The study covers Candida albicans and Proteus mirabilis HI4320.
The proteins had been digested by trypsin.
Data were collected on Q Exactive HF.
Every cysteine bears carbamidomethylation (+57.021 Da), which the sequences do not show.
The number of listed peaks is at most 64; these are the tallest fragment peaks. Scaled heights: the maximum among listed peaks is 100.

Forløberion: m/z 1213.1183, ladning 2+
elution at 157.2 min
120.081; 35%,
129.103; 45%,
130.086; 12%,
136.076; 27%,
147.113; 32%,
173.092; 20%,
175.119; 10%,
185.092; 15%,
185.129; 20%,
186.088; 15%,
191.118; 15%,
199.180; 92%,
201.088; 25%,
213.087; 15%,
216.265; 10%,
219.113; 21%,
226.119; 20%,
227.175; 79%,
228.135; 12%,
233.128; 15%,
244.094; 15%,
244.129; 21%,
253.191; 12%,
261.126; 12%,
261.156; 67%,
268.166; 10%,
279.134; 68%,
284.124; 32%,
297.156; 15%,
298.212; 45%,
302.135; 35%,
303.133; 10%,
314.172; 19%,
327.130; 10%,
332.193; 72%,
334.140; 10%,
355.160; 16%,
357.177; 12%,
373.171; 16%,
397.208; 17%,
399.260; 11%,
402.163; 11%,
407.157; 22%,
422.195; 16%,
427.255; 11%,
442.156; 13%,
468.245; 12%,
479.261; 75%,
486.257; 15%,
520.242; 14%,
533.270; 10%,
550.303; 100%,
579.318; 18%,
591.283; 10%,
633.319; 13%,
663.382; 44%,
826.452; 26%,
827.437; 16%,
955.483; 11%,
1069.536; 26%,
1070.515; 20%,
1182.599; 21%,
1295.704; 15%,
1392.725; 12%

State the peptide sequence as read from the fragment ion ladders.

For the precursor at m/z 1213.1183 in charge state 2+, the neutral mass is 2424.222 Da.

The y ladder begins at 19.018 (water plus a proton) and is read from the C-terminus:
y1 147.113: +128.095 = K
y2 261.156: +114.043 = N
y3 332.193: +71.037 = A
y4 479.261: +147.068 = F
y5 550.303: +71.042 = A
y6 663.382: +113.079 = L/I
y7 826.452: +163.070 = Y
y8 955.483: +129.031 = E
y9 1069.536: +114.053 = N
y11 1295.704: +226.168 = perhaps L/I + L/I
Difference between MH+ and the last y ion: 1129.53 = a gap, not read here

The b ions, taken from the N-terminus, build up from a proton (1.007):
b2 227.175: +226.168 = perhaps L/I + L/I
b3 298.212: +71.037 = A
b4 427.255: +129.043 = E

Joining the ladders at b 427.255 and y 1295.704: 703.28 = a gap, not read here

From these steps alone: <gap 226.168>AE<gap 703.28><gap 226.168>NEYLAFANK. I and L are not distinguished.

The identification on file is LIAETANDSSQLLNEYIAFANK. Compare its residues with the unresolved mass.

The gap of 226.168 is LI, calculated 226.168.
The gap of 703.28 is TANDSSQ, calculated 703.277.
The gap of 226.168 is LL, calculated 226.168.
The whole peptide comes to 2424.217 Da, against 2424.222 measured.

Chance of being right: 99%
Annotation: 120.081 [imm(F)]; 129.103 [y1-H2O]; 130.086 [y1-NH3]; 136.076 [imm(Y)]; 147.113 [y1]; 173.092 [int. TA]; 185.129 [int. IA]; 186.088 [int. AN]; 191.118 [int. AF-CO]; 199.180 [a2]; 201.088 [int. AE]; 219.113 [int. AF]; 227.175 [b2]; 228.135 [int. LN]; 244.094 [int. NE]; 244.129 [y2-NH3]; 261.156 [y2]; 284.124 [int. AET-H2O]; 298.212 [b3]; 302.135 [int. AET]; 314.172 [int. IAE]; 332.193 [y3]; 357.177 [int. LNE]; 373.171 [int. AETA]; 399.260 [a4]; 402.163 [int. TAND]; 407.157 [int. NEY]; 427.255 [b4]; 479.261 [y4]; 520.242 [int. LNEY]; 533.270 [y5-NH3]; 550.303 [y5]; 663.382 [y6]; 826.452 [y7]; 955.483 [y8]; 1069.536 [y9]; 1182.599 [y10]; 1295.704 [y11]